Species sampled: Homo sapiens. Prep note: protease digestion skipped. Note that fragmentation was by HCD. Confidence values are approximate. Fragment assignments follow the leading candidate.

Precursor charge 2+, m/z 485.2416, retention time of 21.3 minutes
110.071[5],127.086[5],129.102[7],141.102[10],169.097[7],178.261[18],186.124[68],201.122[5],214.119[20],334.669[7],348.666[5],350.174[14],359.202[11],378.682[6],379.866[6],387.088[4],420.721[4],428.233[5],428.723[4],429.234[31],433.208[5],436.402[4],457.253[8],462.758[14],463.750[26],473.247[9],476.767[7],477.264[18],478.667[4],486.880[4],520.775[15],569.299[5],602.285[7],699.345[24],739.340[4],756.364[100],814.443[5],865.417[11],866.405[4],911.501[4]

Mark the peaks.
186.124 a2, 214.119 b2, 350.174 y6(2+), 359.202 y3, 378.682 y7(2+), 473.247 y4, 602.285 y5, 699.345 y6, 739.340 y7-NH3, 756.364 y7

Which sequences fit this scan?
NVGPENPSR
P(correct): 0.99
Could also be: -